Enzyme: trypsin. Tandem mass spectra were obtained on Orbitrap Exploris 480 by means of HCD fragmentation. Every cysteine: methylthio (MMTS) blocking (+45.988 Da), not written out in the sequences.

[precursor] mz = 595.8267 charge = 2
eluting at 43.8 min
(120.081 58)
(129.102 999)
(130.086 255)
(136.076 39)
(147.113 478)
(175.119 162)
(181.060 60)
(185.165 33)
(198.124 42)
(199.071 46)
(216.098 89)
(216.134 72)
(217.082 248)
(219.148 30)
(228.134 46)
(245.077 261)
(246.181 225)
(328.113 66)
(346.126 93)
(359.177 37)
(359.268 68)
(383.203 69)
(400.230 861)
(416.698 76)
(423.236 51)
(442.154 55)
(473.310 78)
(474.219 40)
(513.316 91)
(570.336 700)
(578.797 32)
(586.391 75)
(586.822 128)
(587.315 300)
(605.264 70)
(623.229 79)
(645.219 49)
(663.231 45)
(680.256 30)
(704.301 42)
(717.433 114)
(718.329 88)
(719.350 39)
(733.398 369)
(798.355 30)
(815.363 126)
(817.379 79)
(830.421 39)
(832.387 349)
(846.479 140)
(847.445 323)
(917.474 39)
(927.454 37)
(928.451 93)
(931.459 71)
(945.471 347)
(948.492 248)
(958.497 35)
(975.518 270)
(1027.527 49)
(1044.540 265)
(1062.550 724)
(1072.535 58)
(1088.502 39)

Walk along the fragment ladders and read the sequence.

The precursor appears at m/z 595.8267 with charge 2+; its neutral mass is 1189.639 Da.

y series, reading in from the C-terminus, initial value water plus a proton (19.018):
y1 147.113: +128.095 = K
y2 246.181: +99.068 = V
y3 359.268: +113.087 = L/I
y4 473.310: +114.042 = N
y5 586.391: +113.081 = L/I
y6 717.433: +131.042 = M
y7 846.479: +129.046 = E
y8 975.518: +129.039 = E
y9 1062.550: +87.032 = S
Intact peptide (MH+) less the final y ion: 128.10 = K

In the b series, reading runs from the N-terminus and begins at a proton (1.007):
b2 216.134: +215.127 = maybe K + S; order not shown
b4 474.219: +258.085 = maybe E + E
b5 605.264: +131.045 = M
b7 832.387: +227.123 = maybe A + R, or L/I + N, or Q + V; order not shown
b8 945.471: +113.084 = L/I
b9 1044.540: +99.069 = V
From the last b ion to the whole peptide (MH+, less water): 128.10 = K

The matching peptide is KSEEMLNLVK; 1189.638 Da is its calculated mass. The masses do not tell L from I, so that choice is not read from the ladders.

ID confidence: firm
Annotation: 129.102 = y_1-H2O; 130.086 = y_1-NH3; 147.113 = y_1; 198.124 = b_2-H2O; 199.071 = int. SE-H2O; 216.134 = b_2; 217.082 = int. SE; 228.134 = int. LN; 246.181 = y_2; 359.177 = int. MLN; 359.268 = y_3; 416.698 = b_7²⁺; 473.310 = y_4; 474.219 = b_4; 586.391 = y_5; 586.822 = prec-H2O²⁺; 587.315 = prec-NH3²⁺; 605.264 = b_5; 717.433 = y_6; 815.363 = b_7-NH3; 832.387 = b_7; 846.479 = y_7; 917.474 = a_8; 927.454 = b_8-H2O; 928.451 = b_8-NH3; 945.471 = b_8; 958.497 = y_8-NH3; 975.518 = y_8; 1044.540 = b_9; 1062.550 = y_9
Likely interfering peptide: DETNYGIPQR, 2+, precursor 596.79. Ions: 175.119 = y_1; 245.077 = b_2; 346.126 = b_3; 400.230 = y_3; 513.316 = y_4; 570.336 = y_5; 623.229 = b_5; 680.256 = b_6; 733.398 = y_6; 847.445 = y_7; 948.492 = y_8